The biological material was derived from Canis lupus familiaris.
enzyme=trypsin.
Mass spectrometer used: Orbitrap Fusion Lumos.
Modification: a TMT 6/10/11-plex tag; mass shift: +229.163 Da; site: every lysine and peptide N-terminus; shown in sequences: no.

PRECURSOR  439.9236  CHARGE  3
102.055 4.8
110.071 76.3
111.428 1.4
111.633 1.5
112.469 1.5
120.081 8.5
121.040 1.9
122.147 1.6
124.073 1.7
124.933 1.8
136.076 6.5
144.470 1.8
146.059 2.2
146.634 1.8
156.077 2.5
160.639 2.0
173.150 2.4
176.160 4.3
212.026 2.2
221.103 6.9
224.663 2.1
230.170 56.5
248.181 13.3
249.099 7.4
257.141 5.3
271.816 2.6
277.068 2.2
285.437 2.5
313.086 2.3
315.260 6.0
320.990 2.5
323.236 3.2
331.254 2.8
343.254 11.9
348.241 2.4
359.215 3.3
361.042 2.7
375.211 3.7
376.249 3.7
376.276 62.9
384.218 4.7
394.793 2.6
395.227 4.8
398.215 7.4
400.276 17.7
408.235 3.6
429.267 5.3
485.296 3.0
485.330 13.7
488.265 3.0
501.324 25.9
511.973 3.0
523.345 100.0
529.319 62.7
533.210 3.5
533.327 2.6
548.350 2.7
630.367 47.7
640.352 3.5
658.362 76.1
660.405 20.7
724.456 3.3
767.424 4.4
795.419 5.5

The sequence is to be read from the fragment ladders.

From precursor m/z 439.9236 and charge 3+, the neutral mass comes to 1316.749 Da.

y series, C-terminal end first, starting from the mass of water plus a proton (19.018):
y1 376.276: +357.258 = K(+229.16)
y2 523.345: +147.069 = F
y3 660.405: +137.060 = H
From: last y ion; to: whole peptide (MH+); difference: 657.35 = an unassigned stretch

b series | from N-terminus | start H+ (1.007):
b1 343.254: +342.247 = L/I with the terminal +229.16
b2 400.276: +57.022 = G
b3 529.319: +129.043 = E
b4 658.362: +129.043 = E
b5 795.419: +137.057 = H
Interval from the last b ion to the full peptide (MH+ less H2O): 504.33 = a mass that would fit F + K(+229.16)

The sequence assigned to this spectrum is LGEEHFK, and its computed mass is 1316.749 Da. The ladders do not distinguish L from I.

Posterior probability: 99%
Fragment matches:
E immonium	102.055
H immonium	110.071
F immonium	120.081
cleaved tag	230.170
a1	315.260
b1	343.254
y1	376.276
y4²⁺	395.227
b5²⁺	398.215
b2	400.276
a3	501.324
y2	523.345
b3	529.319
a4	630.367
b4-H2O	640.352
b4	658.362
y3	660.405
a5	767.424
b5	795.419